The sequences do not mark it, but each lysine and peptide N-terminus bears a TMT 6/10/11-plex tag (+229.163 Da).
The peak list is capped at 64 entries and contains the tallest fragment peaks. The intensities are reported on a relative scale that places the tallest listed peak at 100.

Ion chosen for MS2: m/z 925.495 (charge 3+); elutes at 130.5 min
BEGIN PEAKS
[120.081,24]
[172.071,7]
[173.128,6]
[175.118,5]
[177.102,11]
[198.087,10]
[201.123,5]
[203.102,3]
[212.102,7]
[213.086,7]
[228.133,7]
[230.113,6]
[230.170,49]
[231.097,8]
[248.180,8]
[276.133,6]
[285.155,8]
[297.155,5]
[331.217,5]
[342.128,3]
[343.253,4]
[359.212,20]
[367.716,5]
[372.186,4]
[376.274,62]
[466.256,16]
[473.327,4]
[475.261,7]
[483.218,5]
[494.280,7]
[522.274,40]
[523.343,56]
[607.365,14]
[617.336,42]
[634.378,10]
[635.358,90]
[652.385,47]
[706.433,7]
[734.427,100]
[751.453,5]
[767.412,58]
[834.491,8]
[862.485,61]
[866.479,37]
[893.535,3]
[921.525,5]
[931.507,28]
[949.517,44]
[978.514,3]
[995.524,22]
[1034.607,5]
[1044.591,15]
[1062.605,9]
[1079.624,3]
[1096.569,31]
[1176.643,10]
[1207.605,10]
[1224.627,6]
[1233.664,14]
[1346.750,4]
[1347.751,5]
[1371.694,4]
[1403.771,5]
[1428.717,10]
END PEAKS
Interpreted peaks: 734.427 (b4) | 635.358 (b3) | 376.274 (y1) | 862.485 (b5) | 767.412 (y4) | 523.343 (y2) | 230.170 (intact tag) | 652.385 (y3) | 949.517 (b6) | 522.274 (b2) | 866.479 (y5) | 1096.569 (y7) | 931.507 (b6-H2O) | 120.081 (imm F) | 995.524 (y6) | 359.212 (b1) | 1044.591 (b7-H2O) | 1233.664 (b9) | 607.365 (a3) | 1428.717 (y10) | 1176.643 (b8) | 634.378 (y3-H2O) | 1207.605 (y8-NH3) | 1062.605 (b7) | 231.097 (internal TE) | 285.155 (internal LNG) | 834.491 (a5) | 172.071 (internal NG) | 494.280 (a2) | 212.102 (internal QT-H2O) | 706.433 (a4) | 213.086 (internal TE-H2O) | 228.133 (internal VQ) | 230.113 (internal QT) | 276.133 (internal FQ) | 173.128 (internal SL-CO) | 1224.627 (y8) | 1347.751 (b10 M+1) | 201.123 (internal SL) | 921.525 (a6) | 331.217 (a1) | 1403.771 (b11) | 1034.607 (a7) | 1346.750 (b10) | 1371.694 (y9) | 372.186 (internal SLNG) | 203.102 (internal TE-CO)
First choice: EYLVQSLNGLGFQTEVDEFK (secure, 99%)
Theoretical neutral mass: 2773.4580 Da
Matched intensity: 88%
Bond coverage: 19 of 19
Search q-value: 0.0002
Protein's organism: Drosophila melanogaster
Measured neutral mass: 2773.463 Da

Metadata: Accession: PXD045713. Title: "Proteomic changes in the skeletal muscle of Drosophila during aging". The sample was taken from Drosophila melanogaster. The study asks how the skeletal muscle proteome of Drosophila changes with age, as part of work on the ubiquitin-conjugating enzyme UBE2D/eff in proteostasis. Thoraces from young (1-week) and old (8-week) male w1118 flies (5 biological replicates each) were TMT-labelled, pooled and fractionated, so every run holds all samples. Experimental condition: run type: fraction series; strain: w1118; material: thorax (skeletal muscle), male; mixed conditions: age 1 week and 8 weeks; fraction: 2. The protein sample was treated with trypsin for digestion. Spectra from Orbitrap Fusion, fragmentation method HCD.